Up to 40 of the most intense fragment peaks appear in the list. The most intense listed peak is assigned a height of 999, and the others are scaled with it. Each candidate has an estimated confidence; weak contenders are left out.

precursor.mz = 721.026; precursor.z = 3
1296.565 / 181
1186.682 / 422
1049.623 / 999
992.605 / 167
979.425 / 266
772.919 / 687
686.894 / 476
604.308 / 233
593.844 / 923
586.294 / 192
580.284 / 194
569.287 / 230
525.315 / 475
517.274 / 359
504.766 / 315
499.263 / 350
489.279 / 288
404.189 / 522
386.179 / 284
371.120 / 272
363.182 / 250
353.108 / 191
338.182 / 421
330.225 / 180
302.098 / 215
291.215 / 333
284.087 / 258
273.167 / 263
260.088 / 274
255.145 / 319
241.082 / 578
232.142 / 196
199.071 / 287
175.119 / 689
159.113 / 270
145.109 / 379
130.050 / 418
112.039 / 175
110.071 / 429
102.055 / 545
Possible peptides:
  [+42.0106]-SEGDSVGDSVHGK[+144.1021]PSVVYR, fairly high
Molecular formula: C89[13C]3H145N26[15N]O33; Bond coverage: 8 of 18; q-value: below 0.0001; Observed mass: 2160.056 Da
Interpreted peaks:
1296.565 / 181 = n/a
1186.682 / 422 = y9
1049.623 / 999 = y8
992.605 / 167 = y7
979.425 / 266 = n/a
772.919 / 687 = y13++
686.894 / 476 = y11++
604.308 / 233 = n/a
593.844 / 923 = y9++
586.294 / 192 = n/a
580.284 / 194 = n/a
569.287 / 230 = n/a
525.315 / 475 = y8++
517.274 / 359 = n/a
504.766 / 315 = n/a
499.263 / 350 = n/a
489.279 / 288 = n/a
404.189 / 522 = n/a
386.179 / 284 = n/a
371.120 / 272 = n/a
363.182 / 250 = n/a
353.108 / 191 = n/a
338.182 / 421 = y2
330.225 / 180 = GK[+144.1021] internal
302.098 / 215 = EGD internal
291.215 / 333 = n/a
284.087 / 258 = EGD-H2O internal
273.167 / 263 = n/a
260.088 / 274 = GDS internal
255.145 / 319 = n/a
241.082 / 578 = b2-H2O
232.142 / 196 = n/a
199.071 / 287 = n/a
175.119 / 689 = y1
159.113 / 270 = n/a
145.109 / 379 = tag ion
130.050 / 418 = b1
112.039 / 175 = n/a
110.071 / 429 = Imm-H
102.055 / 545 = a1

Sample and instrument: The origin of the sample is Mus musculus. Recorded for this sample: material: sperm; itraq mix: Cmtm4 knockout and wild type. Proteins were subjected to digestion with trypsin. Instrument | Q Exactive.